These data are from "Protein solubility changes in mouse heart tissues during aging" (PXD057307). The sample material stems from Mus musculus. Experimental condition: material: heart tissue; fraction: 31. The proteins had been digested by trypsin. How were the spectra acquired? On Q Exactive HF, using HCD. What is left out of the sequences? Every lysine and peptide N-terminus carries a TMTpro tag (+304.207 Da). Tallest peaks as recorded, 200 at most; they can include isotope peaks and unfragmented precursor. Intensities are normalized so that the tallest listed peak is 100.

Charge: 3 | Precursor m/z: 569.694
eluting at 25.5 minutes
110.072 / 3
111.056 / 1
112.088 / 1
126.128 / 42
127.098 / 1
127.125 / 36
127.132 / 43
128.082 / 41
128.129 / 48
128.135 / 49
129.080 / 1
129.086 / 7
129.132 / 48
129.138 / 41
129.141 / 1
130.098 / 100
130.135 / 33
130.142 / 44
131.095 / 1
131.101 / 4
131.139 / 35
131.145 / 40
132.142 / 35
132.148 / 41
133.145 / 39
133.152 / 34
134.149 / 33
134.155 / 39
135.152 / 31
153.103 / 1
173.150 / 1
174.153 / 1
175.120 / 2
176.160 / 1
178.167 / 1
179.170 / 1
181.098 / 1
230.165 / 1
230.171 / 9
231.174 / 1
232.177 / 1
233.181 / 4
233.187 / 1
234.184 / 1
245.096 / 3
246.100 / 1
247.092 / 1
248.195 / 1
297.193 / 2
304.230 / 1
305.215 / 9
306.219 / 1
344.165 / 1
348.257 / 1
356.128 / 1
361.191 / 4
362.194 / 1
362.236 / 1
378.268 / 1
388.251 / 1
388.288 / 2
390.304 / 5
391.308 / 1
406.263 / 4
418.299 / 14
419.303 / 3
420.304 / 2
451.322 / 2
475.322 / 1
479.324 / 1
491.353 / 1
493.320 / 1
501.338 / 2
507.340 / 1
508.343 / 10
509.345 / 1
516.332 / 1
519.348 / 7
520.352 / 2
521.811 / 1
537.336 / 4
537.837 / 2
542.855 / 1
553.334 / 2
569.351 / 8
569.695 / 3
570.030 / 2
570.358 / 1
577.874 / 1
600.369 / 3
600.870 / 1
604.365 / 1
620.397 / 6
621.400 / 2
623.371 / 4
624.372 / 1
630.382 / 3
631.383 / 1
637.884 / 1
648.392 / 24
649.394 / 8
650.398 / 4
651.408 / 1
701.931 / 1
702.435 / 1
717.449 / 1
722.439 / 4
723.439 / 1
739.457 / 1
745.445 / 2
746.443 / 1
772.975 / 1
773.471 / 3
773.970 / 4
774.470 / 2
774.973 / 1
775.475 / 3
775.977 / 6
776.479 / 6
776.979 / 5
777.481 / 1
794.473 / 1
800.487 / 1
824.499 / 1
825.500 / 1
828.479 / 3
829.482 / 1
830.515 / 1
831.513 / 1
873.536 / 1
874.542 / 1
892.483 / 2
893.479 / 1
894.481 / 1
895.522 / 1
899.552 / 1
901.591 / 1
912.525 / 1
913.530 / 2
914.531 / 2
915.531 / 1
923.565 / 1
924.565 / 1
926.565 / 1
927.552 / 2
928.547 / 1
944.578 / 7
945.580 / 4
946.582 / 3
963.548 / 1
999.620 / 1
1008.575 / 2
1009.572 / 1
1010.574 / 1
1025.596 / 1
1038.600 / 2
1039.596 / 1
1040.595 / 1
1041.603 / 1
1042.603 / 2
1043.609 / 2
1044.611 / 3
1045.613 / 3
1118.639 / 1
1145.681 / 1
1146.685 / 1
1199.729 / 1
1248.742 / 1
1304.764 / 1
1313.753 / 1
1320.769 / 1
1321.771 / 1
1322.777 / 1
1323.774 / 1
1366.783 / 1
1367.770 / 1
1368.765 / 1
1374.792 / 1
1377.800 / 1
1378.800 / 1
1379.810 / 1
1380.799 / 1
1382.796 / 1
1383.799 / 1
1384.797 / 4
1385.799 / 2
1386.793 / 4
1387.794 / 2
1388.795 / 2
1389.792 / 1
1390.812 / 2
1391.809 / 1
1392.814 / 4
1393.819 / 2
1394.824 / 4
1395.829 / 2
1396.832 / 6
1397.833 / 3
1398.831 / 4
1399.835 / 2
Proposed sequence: TFKVDGK
How sure: strong, 90%
PTMs: only the fixed ones; Elemental formula: C60[13C]21H134N12[15N]6O20; Calculated mass: 1706.0548 Da; From protein: LIM and calponin homology domains-containing protein 1 (Limch1, Q3UH68); Organism: Mus musculus
Marked peaks:
126.128 reporter ion
127.125 reporter ion
127.132 reporter ion
128.129 reporter ion
128.135 reporter ion
129.132 reporter ion
129.138 reporter ion
129.141 reporter ion
130.135 reporter ion
130.142 reporter ion
131.139 reporter ion
131.145 reporter ion
132.142 reporter ion
132.148 reporter ion
133.145 reporter ion
133.152 reporter ion
134.149 reporter ion
134.155 reporter ion
135.152 reporter ion
305.215 tag ion
306.219 tag ion isotope
378.268 a1
406.263 b1
451.322 y1
493.320 b3^2
508.343 y2
509.345 y2 isotope
542.855 b4^2
553.334 b2
569.695 prec^3
570.030 prec^3 isotope
577.874 y5^2
600.369 b5^2
600.870 b5^2 isotope
623.371 y3
624.372 y3 isotope
722.439 y4
723.439 y4 isotope
1199.729 b5